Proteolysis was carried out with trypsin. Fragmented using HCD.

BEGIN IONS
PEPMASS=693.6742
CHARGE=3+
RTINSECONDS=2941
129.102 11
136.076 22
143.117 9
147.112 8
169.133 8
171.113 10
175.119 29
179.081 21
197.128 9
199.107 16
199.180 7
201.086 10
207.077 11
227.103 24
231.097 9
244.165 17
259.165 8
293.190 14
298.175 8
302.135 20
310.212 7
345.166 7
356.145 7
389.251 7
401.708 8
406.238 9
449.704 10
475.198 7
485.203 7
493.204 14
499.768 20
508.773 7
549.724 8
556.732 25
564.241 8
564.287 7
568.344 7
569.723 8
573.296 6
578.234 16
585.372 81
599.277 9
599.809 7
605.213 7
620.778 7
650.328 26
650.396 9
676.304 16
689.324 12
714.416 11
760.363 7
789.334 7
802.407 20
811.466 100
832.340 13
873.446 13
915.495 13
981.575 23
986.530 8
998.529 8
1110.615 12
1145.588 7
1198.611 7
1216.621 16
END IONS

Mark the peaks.
Y immonium = 136.076, internal-GL-CO = 143.117, internal-PV-CO = 169.133, internal-GL = 171.113, y1 = 175.119, a1 = 179.081, internal-PV = 197.128, internal-PE-CO = 199.107, b1 = 207.077, internal-PE = 227.103, y5^2 = 293.190, internal-PVT = 298.175, y3 = 389.251, y7^2 = 406.238, b7^2 = 485.203, b8^2 = 549.724, y5-NH3 = 568.344, b9-NH3^2 = 569.723, b9^2 = 578.234, y5 = 585.372, b4 = 605.213, y6 = 714.416, y7 = 811.466, b6 = 832.340, y9 = 981.575, y10 = 1110.615

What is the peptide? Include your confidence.
[Carbamyl]-YTC[Carbamidomethyl]HVQHEGLPEPVTLR - firm

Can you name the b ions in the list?
b1, b4, b6, b7, b8 and b9.